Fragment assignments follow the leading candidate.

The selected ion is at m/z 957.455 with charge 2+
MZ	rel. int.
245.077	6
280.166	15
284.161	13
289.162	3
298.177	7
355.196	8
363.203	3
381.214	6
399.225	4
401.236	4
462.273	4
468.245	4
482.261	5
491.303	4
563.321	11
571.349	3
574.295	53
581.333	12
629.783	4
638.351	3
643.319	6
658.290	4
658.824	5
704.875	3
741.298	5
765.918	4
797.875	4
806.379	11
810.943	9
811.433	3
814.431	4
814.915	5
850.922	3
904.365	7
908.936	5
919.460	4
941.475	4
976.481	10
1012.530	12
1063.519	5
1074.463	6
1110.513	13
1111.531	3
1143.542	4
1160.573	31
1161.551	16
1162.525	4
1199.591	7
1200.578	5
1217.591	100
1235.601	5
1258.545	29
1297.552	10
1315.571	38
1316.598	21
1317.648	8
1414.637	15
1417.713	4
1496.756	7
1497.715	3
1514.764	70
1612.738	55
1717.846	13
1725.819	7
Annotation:
y2 +NR: 289.16
y5 +PST: 574.30
y6 +S[Phospho]: 741.30
y7 +Y: 904.37
y9 +GL: 1074.46
y11 +PS: 1258.55
y11^2+: 629.78
y12 +G: 1315.57
y12^2+: 658.29
y13 +V: 1414.64
y15 +PT: 1612.74
y16 +L: 1725.82
b4: 399.23
y6-H3PO4: 643.32
y7-H3PO4: 806.38
y8-H3PO4: 919.46
y9-H3PO4: 976.48
y10-H3PO4: 1063.52
y11-H3PO4: 1160.57
y12-H3PO4: 1217.59
y12-H2O: 1297.55
y14-H3PO4: 1417.71
y15-H3PO4: 1514.76
y15-H2O^2+: 797.88
y16-H3PO4^2+: 814.43
b3-H2O: 284.16
b4-H2O: 381.21
b5-H2O: 482.26
b6-H2O: 581.33
b7-H2O: 638.35
internal-SLP-H2O: 280.17
internal-SLP: 298.18
internal-PTVG: 355.20
Rank 1: TSLPTVGPSGLYS[Phospho]PSTNR
Est. probability: 99%
Close rivals: none close
PTMs: phosphorylation on S13 | Formula: C79H129N22O31P | Theoretical neutral mass: 1912.8932 Da | Matched intensity: 74% | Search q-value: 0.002 | Organism: Homo sapiens | Precursor neutral mass: 1912.895 Da | Residues whose order the peaks leave open: T1-S2, P8-S9, G10-L11, P14-T16, N17-R18

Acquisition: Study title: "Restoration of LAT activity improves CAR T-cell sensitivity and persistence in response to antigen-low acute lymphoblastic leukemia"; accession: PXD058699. The sample originates from Homo sapiens. Proteolysis: trypsin. Source instrument: Q Exactive HF-X. Note that fragments of known charge are reported as if singly charged.